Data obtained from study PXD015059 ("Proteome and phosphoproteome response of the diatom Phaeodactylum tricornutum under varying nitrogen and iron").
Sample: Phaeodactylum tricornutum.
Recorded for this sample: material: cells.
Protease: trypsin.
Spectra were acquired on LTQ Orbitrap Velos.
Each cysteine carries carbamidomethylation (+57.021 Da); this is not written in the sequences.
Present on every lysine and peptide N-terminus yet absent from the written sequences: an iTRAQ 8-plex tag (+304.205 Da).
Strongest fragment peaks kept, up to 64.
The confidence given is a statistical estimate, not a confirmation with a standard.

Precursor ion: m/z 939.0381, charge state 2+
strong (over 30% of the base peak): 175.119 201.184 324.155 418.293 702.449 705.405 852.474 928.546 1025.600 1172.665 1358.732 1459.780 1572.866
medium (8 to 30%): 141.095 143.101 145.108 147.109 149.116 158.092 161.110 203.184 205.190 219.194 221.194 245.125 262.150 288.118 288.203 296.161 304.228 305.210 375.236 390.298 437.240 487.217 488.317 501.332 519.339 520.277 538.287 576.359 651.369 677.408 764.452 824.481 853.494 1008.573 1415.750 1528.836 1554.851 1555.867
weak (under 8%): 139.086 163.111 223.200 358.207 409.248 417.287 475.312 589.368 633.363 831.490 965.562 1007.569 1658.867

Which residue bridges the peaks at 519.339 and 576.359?
The spacing comes out at 57.020. That corresponds to glycine (G), residue mass 57.021.

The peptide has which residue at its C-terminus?
Arginine, R.

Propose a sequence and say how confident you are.
LTGEFPPELTLLSR
How sure: almost certain

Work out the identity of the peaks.
y1+ at 175.119 | y2+ at 262.150 | y3+ at 375.236 | y4+ at 488.317 | y5+ at 589.368 | y6+ at 702.449 | y7+ at 831.490 | y8+ at 928.546 | y9+ at 1025.600 | y10+ at 1172.665 | y11++ at 651.369 | y12+ at 1358.732 | y13+ at 1459.780 | b1+ at 418.293 | b2+ at 519.339 | b3+ at 576.359 | b4+ at 705.405 | b5+ at 852.474 | y1-NH3+ at 158.092 | y2-NH3+ at 245.125 | y3-NH3+ at 358.207 | y9-H2O+ at 1007.569 | y9-NH3+ at 1008.573 | b2-H2O+ at 501.332 | a1+ at 390.298 | a4+ at 677.408 | a5+ at 824.481 | int TGE at 288.118 | int PPE at 324.155 | int PPEL at 437.240 | int PPELT at 538.287 | cleaved tag at 305.210

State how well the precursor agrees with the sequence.
Calculation gives m/z 939.0379, hence an error of +0.2 ppm.

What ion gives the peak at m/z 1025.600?
The peak at m/z 1025.600 is the ion y9+, which here means the last 9 residues (PPELTLLSR), charge 1+.

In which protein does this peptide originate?
Leucine-rich repeat-containing N-terminal plant-type domain-containing protein (PHATRDRAFT_45679, B7FYI1), residues 418 to 431.

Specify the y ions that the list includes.
y1, y2, y3, y4, y5, y6, y7, y8, y9, y10, y11, y12 and y13.